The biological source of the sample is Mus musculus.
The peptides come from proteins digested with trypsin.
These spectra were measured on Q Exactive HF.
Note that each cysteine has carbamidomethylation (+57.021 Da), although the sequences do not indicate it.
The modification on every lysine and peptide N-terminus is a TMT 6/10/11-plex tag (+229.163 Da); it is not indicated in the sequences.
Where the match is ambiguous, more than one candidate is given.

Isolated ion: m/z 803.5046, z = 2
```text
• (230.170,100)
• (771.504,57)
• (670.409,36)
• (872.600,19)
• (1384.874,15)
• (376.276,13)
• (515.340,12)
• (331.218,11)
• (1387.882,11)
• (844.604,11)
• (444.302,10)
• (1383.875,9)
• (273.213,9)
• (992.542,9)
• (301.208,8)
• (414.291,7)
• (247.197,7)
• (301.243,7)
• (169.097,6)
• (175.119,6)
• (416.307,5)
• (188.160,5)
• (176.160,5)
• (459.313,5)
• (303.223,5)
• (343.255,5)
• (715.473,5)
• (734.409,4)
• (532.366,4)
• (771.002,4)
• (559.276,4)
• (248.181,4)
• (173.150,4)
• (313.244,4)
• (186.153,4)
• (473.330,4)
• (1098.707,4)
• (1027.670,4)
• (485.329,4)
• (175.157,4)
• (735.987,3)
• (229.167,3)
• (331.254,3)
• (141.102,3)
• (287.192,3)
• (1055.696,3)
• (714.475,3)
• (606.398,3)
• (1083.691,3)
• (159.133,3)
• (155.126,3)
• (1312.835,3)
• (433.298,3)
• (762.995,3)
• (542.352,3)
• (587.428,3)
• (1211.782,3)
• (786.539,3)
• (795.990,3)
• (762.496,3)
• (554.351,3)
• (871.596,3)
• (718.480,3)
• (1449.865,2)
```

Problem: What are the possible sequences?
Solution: TLAKPNM(ox)K
Confidence in the match: 99%

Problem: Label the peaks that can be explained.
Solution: {"y1": 376.276, "y4": 734.409, "b1": 331.218, "b2": 444.302, "b3": 515.340, "b4": 872.600, "b5^2+": 485.329, "b6": 1083.691, "b6^2+": 542.352, "y2-64": 459.313, "y4-64": 670.409, "y5-64": 1027.670, "y6-64": 1098.707, "y7-64": 1211.782, "a1": 303.223, "a2": 416.307, "a4": 844.604, "a6": 1055.696, "p-64^2+": 771.504, "tag ion": 230.170}